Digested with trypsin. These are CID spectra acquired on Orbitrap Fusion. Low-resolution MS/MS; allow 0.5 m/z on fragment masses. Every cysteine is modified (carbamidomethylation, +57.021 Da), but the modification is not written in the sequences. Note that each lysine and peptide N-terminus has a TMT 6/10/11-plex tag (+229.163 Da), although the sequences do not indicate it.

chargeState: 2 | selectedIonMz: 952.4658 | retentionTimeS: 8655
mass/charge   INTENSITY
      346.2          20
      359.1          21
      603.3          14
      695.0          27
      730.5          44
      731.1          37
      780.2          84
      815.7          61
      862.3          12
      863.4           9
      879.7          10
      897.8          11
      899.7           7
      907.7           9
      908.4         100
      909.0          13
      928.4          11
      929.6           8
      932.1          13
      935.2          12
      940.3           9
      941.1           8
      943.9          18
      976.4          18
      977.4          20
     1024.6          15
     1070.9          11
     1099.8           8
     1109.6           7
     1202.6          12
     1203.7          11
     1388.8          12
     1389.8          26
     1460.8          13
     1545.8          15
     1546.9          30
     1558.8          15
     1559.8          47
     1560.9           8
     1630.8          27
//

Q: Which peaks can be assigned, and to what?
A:
- 346.2: y4
- 359.1: b1
- 603.3: b3
- 731.1: b5
- 862.3: b6
- 928.4: y9
- 929.6: y9 13C
- 976.4: b7
- 1024.6: y10-H2O
- 1202.6: b9
- 1203.7: b9 13C
- 1388.8: b10
- 1545.8: y15
- 1558.8: b12

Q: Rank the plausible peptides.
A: EPFAGMNPEWAVAQGA
Confidence: secure, 99%

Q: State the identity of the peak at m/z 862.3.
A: m/z 862.3 = b6; the first 6 residues (EPFAGM), charge 1+.

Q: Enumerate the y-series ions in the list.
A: y4, y9 and y15.

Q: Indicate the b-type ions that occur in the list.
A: b1, b3, b5, b6, b7, b9, b10 and b12.

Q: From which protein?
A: Heat shock protein 70 (PAPYR_2959, A0ABQ8URM6), residues 379 to 394.